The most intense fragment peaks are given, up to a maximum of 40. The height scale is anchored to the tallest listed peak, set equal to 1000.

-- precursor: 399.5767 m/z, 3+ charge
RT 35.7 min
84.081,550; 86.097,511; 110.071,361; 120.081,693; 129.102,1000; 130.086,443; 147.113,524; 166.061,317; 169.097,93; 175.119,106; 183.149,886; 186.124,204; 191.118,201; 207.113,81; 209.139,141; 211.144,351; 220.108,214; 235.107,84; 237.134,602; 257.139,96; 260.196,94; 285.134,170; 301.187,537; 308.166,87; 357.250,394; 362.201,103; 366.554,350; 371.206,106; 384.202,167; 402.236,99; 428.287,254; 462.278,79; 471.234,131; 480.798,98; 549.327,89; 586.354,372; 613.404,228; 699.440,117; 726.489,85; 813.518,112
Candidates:
  VHFSIGKAPLK: 0.99
Modified residues: none
Elemental formula: C57H93N15O13
Precursor error: +0.5 ppm
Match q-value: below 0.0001
Protein: E3 ubiquitin-protein ligase MYCBP2 (Mycbp2, Q7TPH6)
Protein positions: 3039-3049
Protein's organism: Mus musculus
Observed mass: 1195.708 Da
Assigned peaks:
84.081,550 [imm(K-NH3)]; 86.097,511 [imm(L/I)]; 110.071,361 [imm(H)]; 120.081,693 [imm(F)]; 129.102,1000 [y(1)-H2O]; 130.086,443 [y(1)-NH3]; 147.113,524 [y(1)]; 166.061,317 [unassigned]; 169.097,93 [int. AP]; 175.119,106 [unassigned]; 183.149,886 [int. PL-CO]; 186.124,204 [int. GK]; 191.118,201 [unassigned]; 207.113,81 [int. FS-CO]; 209.139,141 [a(2)]; 211.144,351 [int. PL]; 220.108,214 [unassigned]; 235.107,84 [int. FS]; 237.134,602 [b(2)]; 257.139,96 [int. HF-CO]; 260.196,94 [y(2)]; 285.134,170 [int. HF]; 301.187,537 [unassigned]; 308.166,87 [unassigned]; 357.250,394 [y(3)]; 362.201,103 [unassigned]; 366.554,350 [y(10)^3]; 371.206,106 [unassigned]; 384.202,167 [b(3)]; 402.236,99 [unassigned]; 428.287,254 [y(4)]; 462.278,79 [unassigned]; 471.234,131 [b(4)]; 480.798,98 [y(9)^2]; 549.327,89 [y(10)^2]; 586.354,372 [unassigned]; 613.404,228 [y(6)]; 699.440,117 [unassigned]; 726.489,85 [y(7)]; 813.518,112 [y(8)]

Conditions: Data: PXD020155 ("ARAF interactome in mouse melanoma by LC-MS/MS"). Sample: Mus musculus. Sample conditions: strain: NRAS-mutated mouse melanoma cells; material: cultured melanoma cells; medium: HAM F-12 with 10% fetal bovine serum; extract: anti-ARAF immunoprecipitation, on-bead tryptic digest. Proteins were digested with trypsin. Measured on Q Exactive HF-X (HCD).